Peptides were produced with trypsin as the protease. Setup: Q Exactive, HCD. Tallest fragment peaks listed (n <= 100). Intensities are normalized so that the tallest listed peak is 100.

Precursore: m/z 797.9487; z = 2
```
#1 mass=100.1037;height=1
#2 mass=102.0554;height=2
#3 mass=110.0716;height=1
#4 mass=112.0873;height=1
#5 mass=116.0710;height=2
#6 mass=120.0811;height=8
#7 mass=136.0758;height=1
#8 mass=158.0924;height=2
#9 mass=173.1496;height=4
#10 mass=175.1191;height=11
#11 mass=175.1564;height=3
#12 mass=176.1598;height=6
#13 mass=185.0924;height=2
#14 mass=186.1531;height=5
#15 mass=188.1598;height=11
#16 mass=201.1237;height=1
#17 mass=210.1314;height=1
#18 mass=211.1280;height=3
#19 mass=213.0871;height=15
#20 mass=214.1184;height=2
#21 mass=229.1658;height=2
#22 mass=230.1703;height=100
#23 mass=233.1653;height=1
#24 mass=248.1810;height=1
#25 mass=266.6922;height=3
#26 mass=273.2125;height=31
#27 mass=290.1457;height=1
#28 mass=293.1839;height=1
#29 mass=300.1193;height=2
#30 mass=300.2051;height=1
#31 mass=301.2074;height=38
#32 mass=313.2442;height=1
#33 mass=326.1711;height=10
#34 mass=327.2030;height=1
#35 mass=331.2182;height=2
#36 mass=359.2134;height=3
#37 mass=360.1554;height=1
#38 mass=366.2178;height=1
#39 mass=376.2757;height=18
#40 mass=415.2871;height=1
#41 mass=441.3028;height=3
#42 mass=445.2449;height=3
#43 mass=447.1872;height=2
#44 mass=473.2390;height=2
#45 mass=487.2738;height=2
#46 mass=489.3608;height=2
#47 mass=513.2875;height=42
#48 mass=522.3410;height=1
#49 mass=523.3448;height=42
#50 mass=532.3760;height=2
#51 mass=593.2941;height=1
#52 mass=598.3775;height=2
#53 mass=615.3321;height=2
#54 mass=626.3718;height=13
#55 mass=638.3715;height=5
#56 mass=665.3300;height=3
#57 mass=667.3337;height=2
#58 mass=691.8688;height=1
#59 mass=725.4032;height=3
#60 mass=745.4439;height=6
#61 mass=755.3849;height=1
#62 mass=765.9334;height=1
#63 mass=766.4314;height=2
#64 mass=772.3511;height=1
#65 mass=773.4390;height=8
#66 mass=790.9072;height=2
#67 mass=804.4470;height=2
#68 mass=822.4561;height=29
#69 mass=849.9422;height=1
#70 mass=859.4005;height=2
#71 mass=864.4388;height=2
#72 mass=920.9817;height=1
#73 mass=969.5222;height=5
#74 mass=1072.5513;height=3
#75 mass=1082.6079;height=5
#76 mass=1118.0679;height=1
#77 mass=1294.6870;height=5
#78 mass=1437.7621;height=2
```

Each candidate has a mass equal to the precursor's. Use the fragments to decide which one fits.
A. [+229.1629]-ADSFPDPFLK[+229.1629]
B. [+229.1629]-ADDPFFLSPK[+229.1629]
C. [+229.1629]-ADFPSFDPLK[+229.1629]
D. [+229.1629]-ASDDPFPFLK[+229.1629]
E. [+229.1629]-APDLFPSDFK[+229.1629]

E
For the b and y ions, the match counts are 4 for A, 3 for B, 4 for C, 4 for D and 13 for E.

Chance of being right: 0.99
Assignments:
120.0811  imm. F
185.0924  PS internal
213.0871  PD internal
230.1703  whole tag
273.2125  a1
300.1193  PSD internal
301.2074  b1
326.1711  PDL internal
376.2757  y1
445.2449  LFPS internal
447.1872  FPSD internal
473.2390  PDLF internal
513.2875  b3
523.3448  y2
598.3775  a4
626.3718  b4
638.3715  y3
725.4032  y4
745.4439  a5
773.4390  b5
804.4470  y5-H2O
822.4561  y5
969.5222  y6
1072.5513  b8
1082.6079  y7
1294.6870  y9